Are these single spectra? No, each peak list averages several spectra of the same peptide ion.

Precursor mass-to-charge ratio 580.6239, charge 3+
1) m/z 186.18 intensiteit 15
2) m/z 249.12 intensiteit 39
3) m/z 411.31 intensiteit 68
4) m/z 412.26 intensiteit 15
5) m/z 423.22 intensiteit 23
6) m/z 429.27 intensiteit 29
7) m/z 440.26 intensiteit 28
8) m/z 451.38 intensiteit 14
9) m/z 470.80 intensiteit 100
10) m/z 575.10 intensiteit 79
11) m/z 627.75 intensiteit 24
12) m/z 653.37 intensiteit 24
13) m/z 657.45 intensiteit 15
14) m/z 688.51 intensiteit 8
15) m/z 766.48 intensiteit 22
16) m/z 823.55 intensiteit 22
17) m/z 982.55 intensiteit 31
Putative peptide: SNEHQGIGFLNDPRR
Estimated probability: 90%
Modified residues: none; Chemical formula: C73H114N26O24; Calculated mass: 1738.8499 Da; Explained intensity: 64%; Residues the ladder does not order: S1-E3, H4-G6, F9-L10, N11-R15
Labelled peaks: 657.45: y5, 470.80: y12^3, 653.37: b6, 766.48: b7, 823.55: b8, 411.31: y3-NH3, 440.26: a4, 575.10: precursor-H2O^3

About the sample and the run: The sample was taken from Zea mays. For these spectra the fragmentation method was HCD. Fragment masses are of low resolution, good to about 0.5 m/z.